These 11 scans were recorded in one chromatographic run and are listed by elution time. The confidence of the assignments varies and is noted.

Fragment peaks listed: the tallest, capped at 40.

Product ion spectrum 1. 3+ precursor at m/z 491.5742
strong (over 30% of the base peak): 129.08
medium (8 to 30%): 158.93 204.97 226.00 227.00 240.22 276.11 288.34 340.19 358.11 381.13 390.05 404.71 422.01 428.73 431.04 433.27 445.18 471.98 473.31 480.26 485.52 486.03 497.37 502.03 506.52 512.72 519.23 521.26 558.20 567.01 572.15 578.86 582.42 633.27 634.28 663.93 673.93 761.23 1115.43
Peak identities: {"y2": 276.11, "y3": 390.05, "y4": 519.23, "y5": 633.27, "y6": 761.23, "y6²⁺": 381.13, "y7²⁺": 445.18, "y9": 1115.43, "y9²⁺": 558.20, "b3": 358.11, "y11-H2O²⁺": 663.93, "b2-NH3": 226.00, "b3-H2O or y8³⁺": 340.19}
Best hit: KNDPEKQNENTR
Match probability: 0.99

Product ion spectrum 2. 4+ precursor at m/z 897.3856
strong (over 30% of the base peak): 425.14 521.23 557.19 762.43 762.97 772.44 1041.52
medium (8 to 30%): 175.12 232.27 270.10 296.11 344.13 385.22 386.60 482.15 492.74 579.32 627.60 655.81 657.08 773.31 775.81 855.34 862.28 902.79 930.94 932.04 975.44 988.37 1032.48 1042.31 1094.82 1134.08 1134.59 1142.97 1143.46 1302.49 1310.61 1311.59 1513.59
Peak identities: {"y1": 175.12, "y2": 232.27, "y7": 772.44, "y9²⁺": 492.74, "y10": 1041.52, "y10²⁺": 521.23, "y12²⁺": 627.60, "y13": 1310.61, "y13²⁺": 655.81, "y18²⁺": 902.79, "y19²⁺": 930.94, "y22²⁺": 1094.82, "y23²⁺": 1142.97, "y23³⁺": 762.43, "b5": 344.13, "b11": 988.37, "b15": 1302.49, "y23-H2O²⁺": 1134.08, "b21-H2O²⁺": 932.04, "y7 M+1": 773.31, "y13 M+1": 1311.59}
Best hit: GGGGDMAEPSEAGDAPPDDGPPGELGPDGPDGPEEKGR
Match probability: 0.90

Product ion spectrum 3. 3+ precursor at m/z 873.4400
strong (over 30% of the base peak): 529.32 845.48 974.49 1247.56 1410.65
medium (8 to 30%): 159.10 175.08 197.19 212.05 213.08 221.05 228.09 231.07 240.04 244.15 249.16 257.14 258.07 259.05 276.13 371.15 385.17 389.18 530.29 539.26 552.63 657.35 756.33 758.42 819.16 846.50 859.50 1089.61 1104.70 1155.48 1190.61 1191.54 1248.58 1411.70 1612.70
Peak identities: {"y1": 175.08, "y5": 529.32, "y6": 657.35, "y7": 758.42, "y8": 845.48, "y9": 974.49, "y11": 1190.61, "y12": 1247.56, "y13": 1410.65, "y14²⁺": 756.33, "y15": 1612.70, "b2": 276.13, "b3": 389.18, "b7": 859.50, "y2-NH3": 257.14, "b2-H2O": 258.07, "b2-NH3": 259.05, "b3-H2O": 371.15, "b9-H2O": 1089.61, "b10-NH3": 1191.54, "y5 M+1": 530.29, "y8 M+1": 846.50, "y12 M+1": 1248.58, "y13 M+1": 1411.70}
Best hit: KFINLNEFTTYGSEESTKPASVR
Match probability: 0.99

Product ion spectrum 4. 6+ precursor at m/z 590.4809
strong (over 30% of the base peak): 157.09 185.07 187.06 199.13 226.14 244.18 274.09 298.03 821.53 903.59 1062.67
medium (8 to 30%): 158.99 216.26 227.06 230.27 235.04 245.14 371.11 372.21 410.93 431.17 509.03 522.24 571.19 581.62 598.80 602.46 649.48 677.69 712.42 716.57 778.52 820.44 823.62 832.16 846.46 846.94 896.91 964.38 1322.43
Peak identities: {"y2": 244.18, "y3": 372.21, "y7": 820.44, "y7²⁺": 410.93, "y9": 1062.67, "y14²⁺": 846.94, "y24³⁺": 903.59, "b2": 185.07, "y2-H2O": 226.14, "a2": 157.09, "y16²⁺ or b27³⁺": 964.38, "immonium W": 158.99}
Best hit: ALLLTGDFSQAGNKGHHVWVTKDELGDYLKPK
Match probability: 0.90

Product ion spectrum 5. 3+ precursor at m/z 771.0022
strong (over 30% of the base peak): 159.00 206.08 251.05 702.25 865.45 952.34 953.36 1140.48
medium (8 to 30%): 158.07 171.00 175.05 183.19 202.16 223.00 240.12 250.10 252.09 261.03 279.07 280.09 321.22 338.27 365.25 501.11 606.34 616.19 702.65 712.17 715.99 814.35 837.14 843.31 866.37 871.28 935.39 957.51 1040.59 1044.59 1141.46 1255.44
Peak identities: {"y1": 175.05, "y2": 338.27, "y3": 501.11, "y5": 702.25, "y6": 865.45, "y7": 952.34, "y9": 1140.48, "y12²⁺": 814.35, "b2": 279.07, "y1-NH3": 158.07, "b2-H2O": 261.03, "a2": 251.05, "a6": 843.31, "b6 or y13²⁺": 871.28, "y14²⁺ or y7-NH3": 935.39, "immonium W": 159.00, "y6 M+1": 866.37, "y7 M+1": 953.36, "y9 M+1": 1141.46}
Best hit: MFYKDWWNSTSYSNYYR
Match probability: 0.99

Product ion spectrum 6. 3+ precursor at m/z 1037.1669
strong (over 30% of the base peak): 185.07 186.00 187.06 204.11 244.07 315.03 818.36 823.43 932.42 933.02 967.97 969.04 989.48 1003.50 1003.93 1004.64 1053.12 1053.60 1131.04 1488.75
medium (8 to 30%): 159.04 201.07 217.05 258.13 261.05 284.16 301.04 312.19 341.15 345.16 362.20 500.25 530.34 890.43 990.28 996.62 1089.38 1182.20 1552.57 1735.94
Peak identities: {"y15²⁺": 823.43, "b4": 362.20, "b10": 1003.50, "b19²⁺": 1003.93, "b21²⁺": 1089.38, "b4-NH3": 345.16}
Best hit: GGSC[+57.0215]GLPLM[+15.9949]NSFNLKDMAPGLGSETRLDR
Match probability: 0.60
Runners-up: something else - 0.40

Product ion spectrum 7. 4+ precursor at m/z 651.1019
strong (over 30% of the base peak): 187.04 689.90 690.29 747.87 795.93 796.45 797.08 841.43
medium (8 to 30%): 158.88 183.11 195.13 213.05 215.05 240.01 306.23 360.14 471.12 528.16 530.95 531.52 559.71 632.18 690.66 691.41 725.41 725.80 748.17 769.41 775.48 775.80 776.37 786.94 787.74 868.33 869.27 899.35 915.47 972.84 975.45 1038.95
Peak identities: {"y2": 306.23, "y11²⁺": 689.90, "y12²⁺": 747.87, "y13²⁺": 795.93, "y17²⁺": 1038.95, "b7": 769.41, "y13-H2O²⁺": 786.94}
Best hit: GIEKPPFELPDFIKRTGIQEMR
Match probability: 0.90

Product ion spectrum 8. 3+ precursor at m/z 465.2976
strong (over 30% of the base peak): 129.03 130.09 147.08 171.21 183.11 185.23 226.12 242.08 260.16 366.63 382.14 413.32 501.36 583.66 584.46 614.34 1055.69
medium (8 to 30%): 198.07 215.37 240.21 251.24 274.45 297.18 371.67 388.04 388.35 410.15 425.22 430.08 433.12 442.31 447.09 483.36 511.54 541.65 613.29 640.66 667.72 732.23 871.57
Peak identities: {"y1": 147.08, "y2": 260.16, "y3": 388.35, "y4": 501.36, "y4²⁺": 251.24, "y5": 614.34, "y6²⁺": 371.67, "y7": 871.57, "y9": 1055.69, "y11²⁺": 640.66, "b4": 410.15, "b8²⁺": 447.09, "y1-H2O": 129.03, "y2-H2O": 242.08, "y4-H2O": 483.36, "a2": 183.11}
Best hit: IPQALEKILQLK
Match probability: 0.99

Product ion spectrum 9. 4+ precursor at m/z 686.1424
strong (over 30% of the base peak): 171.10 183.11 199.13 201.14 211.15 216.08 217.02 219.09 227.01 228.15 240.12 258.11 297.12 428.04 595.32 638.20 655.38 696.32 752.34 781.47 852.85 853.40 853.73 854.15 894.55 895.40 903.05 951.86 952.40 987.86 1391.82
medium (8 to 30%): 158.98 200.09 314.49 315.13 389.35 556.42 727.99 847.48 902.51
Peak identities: {"y5": 595.32, "y12": 1391.82, "y12²⁺": 696.32, "y15²⁺": 852.85, "y16²⁺": 902.51, "y17²⁺": 951.86, "y18²⁺": 987.86, "b2": 228.15, "b5": 556.42, "b6": 655.38}
Best hit: INISQVIAVVGQQNVEGKRIPFGFK
Match probability: 0.90

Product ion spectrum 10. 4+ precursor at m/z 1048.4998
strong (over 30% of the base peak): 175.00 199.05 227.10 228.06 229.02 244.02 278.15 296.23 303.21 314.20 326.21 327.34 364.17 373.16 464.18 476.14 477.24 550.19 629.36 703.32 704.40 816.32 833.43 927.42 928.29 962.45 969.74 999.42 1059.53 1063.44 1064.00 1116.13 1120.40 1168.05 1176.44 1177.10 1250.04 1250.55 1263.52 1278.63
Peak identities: {"y2": 278.15, "y3": 464.18, "y10": 1263.52, "y18²⁺": 1063.44, "y20²⁺": 1176.44, "y21²⁺": 1250.04, "y29³⁺": 1120.40, "b2": 227.10, "b3": 314.20, "b4": 477.24, "b7": 833.43, "b8": 962.45, "b9": 1059.53, "a2": 199.05}
Best hit: LLSYINEEPLDANGYFNLGMLAMDDKKDNEAEIWMK
Match probability: 0.90

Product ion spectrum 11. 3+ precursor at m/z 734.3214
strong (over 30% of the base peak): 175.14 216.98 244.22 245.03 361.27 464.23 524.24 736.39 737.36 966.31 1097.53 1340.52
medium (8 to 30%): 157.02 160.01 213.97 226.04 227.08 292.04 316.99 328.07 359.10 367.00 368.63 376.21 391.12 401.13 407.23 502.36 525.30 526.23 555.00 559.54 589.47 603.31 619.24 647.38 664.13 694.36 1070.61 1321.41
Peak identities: {"y1": 175.14, "y2": 361.27, "y3": 524.24, "y5": 736.39, "y5²⁺": 368.63, "y7": 966.31, "y8": 1097.53, "y10": 1340.52, "b2": 245.03, "y1-H2O": 157.02, "b2-H2O": 227.08, "a2": 216.98, "y3 M+1": 525.30, "y5 M+1": 737.36}
Best hit: DELDQFLDKMDDPDYWR
Match probability: 0.99

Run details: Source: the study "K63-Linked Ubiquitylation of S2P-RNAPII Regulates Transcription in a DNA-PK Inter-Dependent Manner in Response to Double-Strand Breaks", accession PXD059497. The sample material stems from Homo sapiens. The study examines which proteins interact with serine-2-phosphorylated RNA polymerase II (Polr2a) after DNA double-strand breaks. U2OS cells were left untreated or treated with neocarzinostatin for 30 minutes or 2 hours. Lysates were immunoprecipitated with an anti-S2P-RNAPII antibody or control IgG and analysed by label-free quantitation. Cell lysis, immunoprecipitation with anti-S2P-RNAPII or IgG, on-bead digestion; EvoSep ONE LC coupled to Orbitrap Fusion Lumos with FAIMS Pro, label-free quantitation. Conditions of this sample: strain: U2OS; material: cell lysate immunoprecipitate; treatment: neocarzinostatin; time: 30 min; antibody: S2P-RNAPII; extract: immunoprecipitation, on-bead digestion. Digestion was done with trypsin. Recorded with HCD fragmentation (instrument: Orbitrap Fusion Lumos). Low-resolution MS/MS; allow 0.5 m/z on fragment masses.